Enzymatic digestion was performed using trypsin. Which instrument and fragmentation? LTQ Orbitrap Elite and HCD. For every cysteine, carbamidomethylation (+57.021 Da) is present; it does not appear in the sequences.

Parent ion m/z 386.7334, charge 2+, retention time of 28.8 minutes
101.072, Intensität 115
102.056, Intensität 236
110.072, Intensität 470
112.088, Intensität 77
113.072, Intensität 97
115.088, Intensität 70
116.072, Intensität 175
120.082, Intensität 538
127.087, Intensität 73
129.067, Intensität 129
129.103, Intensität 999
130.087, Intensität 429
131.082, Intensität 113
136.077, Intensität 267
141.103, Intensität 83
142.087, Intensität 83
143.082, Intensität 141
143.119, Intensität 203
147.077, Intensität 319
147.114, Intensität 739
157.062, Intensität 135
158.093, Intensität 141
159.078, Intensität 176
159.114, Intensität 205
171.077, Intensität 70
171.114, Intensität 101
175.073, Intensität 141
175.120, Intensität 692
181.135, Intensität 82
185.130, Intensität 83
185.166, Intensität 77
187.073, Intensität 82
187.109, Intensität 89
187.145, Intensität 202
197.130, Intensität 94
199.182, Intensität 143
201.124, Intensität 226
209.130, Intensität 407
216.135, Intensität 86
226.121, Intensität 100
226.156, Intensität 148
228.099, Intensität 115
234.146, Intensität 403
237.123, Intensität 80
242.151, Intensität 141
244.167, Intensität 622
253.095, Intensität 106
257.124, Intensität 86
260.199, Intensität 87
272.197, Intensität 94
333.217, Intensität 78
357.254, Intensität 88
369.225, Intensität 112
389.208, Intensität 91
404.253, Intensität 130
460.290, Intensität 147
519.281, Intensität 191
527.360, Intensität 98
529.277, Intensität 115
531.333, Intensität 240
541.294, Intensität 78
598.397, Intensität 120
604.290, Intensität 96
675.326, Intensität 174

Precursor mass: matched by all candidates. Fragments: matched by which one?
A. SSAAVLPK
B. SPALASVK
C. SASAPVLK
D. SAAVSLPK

Option A, SSAAVLPK. Matches among the b and y ions: 6 for A, 3 for B, 4 for C and 4 for D.

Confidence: 0.99
Peak labels:
129.103  y_1-H2O
130.087  y_1-NH3
147.077  a_2
147.114  y_1
157.062  b_2-H2O
175.073  b_2
226.156  y_2-H2O
228.099  b_3-H2O
242.151  internal AAV
244.167  y_2
357.254  y_3
527.360  y_5
598.397  y_6